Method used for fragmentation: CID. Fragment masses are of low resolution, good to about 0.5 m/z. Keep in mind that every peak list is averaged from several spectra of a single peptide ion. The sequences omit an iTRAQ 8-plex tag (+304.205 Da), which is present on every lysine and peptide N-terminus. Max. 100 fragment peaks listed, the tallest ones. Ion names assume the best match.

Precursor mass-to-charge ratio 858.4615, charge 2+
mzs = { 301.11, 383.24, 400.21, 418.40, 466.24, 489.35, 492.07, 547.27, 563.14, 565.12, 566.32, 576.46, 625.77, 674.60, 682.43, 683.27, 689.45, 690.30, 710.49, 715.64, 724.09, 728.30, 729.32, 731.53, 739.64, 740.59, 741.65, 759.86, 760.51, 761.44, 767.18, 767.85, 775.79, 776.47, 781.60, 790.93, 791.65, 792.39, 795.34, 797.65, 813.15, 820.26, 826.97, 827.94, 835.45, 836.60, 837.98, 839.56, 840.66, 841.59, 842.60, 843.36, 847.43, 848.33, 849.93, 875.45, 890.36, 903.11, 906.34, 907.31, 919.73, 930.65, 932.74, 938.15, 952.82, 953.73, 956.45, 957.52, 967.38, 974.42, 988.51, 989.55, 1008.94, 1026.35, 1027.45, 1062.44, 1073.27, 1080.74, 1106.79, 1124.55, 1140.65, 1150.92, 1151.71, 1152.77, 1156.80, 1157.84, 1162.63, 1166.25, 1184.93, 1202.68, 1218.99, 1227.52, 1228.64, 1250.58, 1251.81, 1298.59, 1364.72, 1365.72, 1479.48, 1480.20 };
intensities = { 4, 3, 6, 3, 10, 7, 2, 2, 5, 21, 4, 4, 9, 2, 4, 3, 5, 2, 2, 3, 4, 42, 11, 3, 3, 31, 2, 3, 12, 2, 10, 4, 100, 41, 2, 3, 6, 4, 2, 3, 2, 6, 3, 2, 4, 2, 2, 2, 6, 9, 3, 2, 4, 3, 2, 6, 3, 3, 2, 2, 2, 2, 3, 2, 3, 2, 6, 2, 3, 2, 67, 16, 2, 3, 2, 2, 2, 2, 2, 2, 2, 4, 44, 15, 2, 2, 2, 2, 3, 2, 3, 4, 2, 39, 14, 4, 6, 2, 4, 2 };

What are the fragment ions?
- y4, 466.24
- y5, 565.12
- y6, 728.30
- y7, 841.59
- y8, 956.45
- y10, 1140.65
- y11, 1227.52
- y12, 1298.59
- b1, 418.40
- b2, 489.35
- b3, 576.46
- b4, 689.45
- b5, 760.51
- b6, 875.45
- b7, 988.51
- b8, 1151.71
- b9, 1250.58
- b10, 1364.72
- y5-H2O, 547.27
- y5 iso1, 566.32
- b4 iso1, 690.30
- y6 iso1, 729.32
- b5 iso1, 761.44
- y7 iso1, 842.60
- y8 iso1, 957.52
- b7 iso1, 989.55
- b8 iso1, 1152.77
- y11 iso1, 1228.64
- b10 iso1, 1365.72

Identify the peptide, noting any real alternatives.
  LASLADLYVNDAF (99%)